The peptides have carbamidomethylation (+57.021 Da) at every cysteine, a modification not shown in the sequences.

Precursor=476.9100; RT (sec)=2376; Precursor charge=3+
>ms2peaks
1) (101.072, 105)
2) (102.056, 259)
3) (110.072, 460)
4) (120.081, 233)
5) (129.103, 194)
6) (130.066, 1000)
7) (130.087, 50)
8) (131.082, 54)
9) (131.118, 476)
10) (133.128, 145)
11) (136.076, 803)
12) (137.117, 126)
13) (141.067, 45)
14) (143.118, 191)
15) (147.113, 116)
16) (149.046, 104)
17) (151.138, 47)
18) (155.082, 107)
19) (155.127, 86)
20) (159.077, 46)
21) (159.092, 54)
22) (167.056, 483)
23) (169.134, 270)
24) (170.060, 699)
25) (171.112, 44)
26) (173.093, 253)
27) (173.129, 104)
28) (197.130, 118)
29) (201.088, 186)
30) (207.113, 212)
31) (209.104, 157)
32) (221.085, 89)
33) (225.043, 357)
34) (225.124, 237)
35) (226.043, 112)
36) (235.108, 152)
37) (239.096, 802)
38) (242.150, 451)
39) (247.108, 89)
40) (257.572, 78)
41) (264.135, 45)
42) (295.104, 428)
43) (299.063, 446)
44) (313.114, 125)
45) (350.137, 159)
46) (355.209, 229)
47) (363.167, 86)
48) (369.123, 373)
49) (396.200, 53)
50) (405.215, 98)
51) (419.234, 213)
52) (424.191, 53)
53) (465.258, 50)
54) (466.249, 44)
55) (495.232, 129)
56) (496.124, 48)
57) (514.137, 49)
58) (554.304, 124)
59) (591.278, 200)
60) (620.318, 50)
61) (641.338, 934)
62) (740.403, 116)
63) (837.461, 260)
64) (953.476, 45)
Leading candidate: LQYADPVSAQHAK picked at isotope +1, probability 0.90
Modifications: none; Elemental formula: C63H98N18O20; Calculated mass: 1426.7205 Da; Intensity explained: 36%
Labelled peaks:
| m/z | ion |
|---|---|
| 101.07 | immonium Q |
| 110.07 | immonium H |
| 129.10 | y1-H2O |
| 130.09 | y1-NH3 |
| 136.08 | immonium Y |
| 147.11 | y1 |
| 225.12 | b2-NH3 |
| 242.15 | b2 |
| 350.14 | int(YAD) |
| 355.21 | y3 |
| 363.17 | int(QYA) |
| 396.20 | y11+++ |
| 405.22 | b3 |
| 419.23 | y8++ |
| 465.26 | y4-H2O |
| 554.30 | y5 |
| 591.28 | b5 |
| 620.32 | int(PVSAQH) |
| 641.34 | y6 |
| 740.40 | y7 |
| 837.46 | y8 |

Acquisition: Source species: Homo sapiens. Sample conditions: material: cultured cells; fraction: HILIC fraction 11. Fragment ions were generated by HCD.